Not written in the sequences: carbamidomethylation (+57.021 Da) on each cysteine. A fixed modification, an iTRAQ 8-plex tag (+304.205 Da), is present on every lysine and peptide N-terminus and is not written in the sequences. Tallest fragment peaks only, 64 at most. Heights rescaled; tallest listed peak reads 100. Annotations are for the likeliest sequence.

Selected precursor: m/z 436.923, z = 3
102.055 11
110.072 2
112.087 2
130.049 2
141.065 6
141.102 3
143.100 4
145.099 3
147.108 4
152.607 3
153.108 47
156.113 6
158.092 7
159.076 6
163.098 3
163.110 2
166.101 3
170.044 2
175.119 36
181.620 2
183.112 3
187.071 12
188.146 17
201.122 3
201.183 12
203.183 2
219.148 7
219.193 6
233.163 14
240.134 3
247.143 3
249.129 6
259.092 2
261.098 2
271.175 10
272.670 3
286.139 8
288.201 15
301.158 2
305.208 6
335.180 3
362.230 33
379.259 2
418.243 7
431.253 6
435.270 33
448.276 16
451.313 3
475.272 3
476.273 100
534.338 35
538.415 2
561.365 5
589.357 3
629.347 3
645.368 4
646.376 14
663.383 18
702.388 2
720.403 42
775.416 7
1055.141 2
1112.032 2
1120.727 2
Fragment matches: 102.06 imm(E) | 112.09 imm(R-NH3) | 158.09 y1-NH3 | 159.08 int. GE-CO | 175.12 y1 | 187.07 int. GE | 219.15 int. VF-CO | 247.14 int. VF | 271.18 y2-NH3 | 286.14 int. GEV | 288.20 y2 | 305.21 tag ion | 362.23 b1 | 418.24 y3-NH3 | 431.25 parent-NH3^3+ | 435.27 y3 | 448.28 a2 | 476.27 b2 | 534.34 y4 | 561.37 a3 | 589.36 b3 | 629.35 b4-NH3 | 645.37 y5-H2O | 646.38 b4 | 663.38 y5 | 702.39 y6-H2O | 720.40 y6 | 775.42 b5
Assignment: GNLGEVFIR
Assignment confidence: firm, 99%
Other contenders: n/a
Mods: only the fixed ones; Chemical formula: C52[13C]7H97N16[15N]O16; Theoretical neutral mass: 1307.7504 Da; Share of listed intensity explained: 71%; Bonds covered: 8 of 8

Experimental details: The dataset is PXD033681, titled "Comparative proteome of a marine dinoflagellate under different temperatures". Derived from Prorocentrum donghaiense. The study asks how temperature changes the proteome of the marine dinoflagellate Prorocentrum donghaiense. Cultures were acclimated semi-continuously at 19, 22, 25 and 28 °C, and two biological replicates per temperature were combined in one iTRAQ 8-plex set that was fractionated before LC-MS/MS. Conditions of this sample: material: cells; medium: K medium in filtered seawater (30 psu); itraq mix: 19, 22, 25 and 28 °C, two biological replicates each. Proteins were cut into peptides with trypsin. Measured on Q Exactive (HCD).